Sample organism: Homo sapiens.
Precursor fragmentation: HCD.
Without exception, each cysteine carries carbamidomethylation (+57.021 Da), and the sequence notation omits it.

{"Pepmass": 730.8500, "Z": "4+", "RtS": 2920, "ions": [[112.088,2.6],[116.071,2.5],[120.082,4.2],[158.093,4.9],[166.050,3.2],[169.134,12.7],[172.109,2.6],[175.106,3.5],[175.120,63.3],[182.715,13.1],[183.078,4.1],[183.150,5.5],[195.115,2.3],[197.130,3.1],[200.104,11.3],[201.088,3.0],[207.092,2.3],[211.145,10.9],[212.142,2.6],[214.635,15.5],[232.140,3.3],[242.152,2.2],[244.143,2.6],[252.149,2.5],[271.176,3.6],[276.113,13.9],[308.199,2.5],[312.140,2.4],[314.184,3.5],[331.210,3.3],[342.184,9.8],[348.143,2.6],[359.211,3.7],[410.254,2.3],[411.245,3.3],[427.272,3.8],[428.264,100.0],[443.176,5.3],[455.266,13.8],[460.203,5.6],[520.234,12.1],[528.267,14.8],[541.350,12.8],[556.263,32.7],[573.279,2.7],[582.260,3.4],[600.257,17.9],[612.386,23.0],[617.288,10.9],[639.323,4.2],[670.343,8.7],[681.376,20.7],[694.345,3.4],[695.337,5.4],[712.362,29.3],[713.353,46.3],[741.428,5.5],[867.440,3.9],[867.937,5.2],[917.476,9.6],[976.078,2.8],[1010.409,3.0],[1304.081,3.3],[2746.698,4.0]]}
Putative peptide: LEALTEHCHQLVDQCCNAEALPVGR (fairly confident)
Modifications: only the fixed ones; Calculated monoisotopic mass: 2919.3426 Da; Matched intensity: 38%; Protein's organism: Homo sapiens; Precursor neutral mass: 2919.371 Da; Order not shown by the fragments: L1-A18
Peaks accounted for: Imm-R-NH3 = 112.088; y1-NH3+ = 158.093; y1+ = 175.120; y4++ = 214.635; y2+ = 232.140; y5++ = 271.176; y3-NH3+ = 314.184; y3+ = 331.210; y4-H2O+ = 410.254; y4+ = 428.264; y5+ = 541.350; y6+ = 612.386; y7+ = 741.428